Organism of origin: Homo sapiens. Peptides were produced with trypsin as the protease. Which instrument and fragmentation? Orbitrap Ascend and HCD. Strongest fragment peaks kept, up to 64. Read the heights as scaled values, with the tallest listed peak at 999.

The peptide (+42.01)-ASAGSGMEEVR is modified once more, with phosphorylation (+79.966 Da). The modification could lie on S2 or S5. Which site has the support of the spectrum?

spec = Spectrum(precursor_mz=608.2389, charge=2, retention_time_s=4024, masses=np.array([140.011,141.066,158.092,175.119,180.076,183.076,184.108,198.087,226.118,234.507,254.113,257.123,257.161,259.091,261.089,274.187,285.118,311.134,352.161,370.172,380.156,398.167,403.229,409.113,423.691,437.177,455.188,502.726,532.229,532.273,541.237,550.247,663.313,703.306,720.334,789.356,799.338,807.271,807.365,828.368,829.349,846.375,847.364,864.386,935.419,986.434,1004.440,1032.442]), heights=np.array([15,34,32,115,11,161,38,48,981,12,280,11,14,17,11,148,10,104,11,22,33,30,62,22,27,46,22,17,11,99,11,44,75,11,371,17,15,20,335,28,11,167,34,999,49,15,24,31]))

It sits on S2: (+42.01)-AS(+79.97)AGSGMEEVR. Putting the modification on S2 matches y7 at 807.365, y8 at 864.386 and y9 at 935.419; putting it on S5 does not.

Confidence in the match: firm
Ion assignments: 175.119: y1; 274.187: y2; 403.229: y3; 532.273: y4; 663.313: y5; 720.334: y6; 807.365: y7; 864.386: y8; 935.419: y9; 409.113: b4; 158.092: y1-NH3; 257.161: y2-NH3; 703.306: y6-NH3; 352.161: y6-NH3^2; 789.356: y7-H2O; 846.375: y8-H2O; 847.364: y8-NH3; 423.691: y8-H2O^2; 1004.440: y10-H3PO4; 502.726: y10-H3PO4^2; 183.076: b2-H3PO4; 254.113: b3-H3PO4; 311.134: b4-H3PO4; 398.167: b5-H3PO4; 455.188: b6-H3PO4; 259.091: int. EE; 261.089: int. ME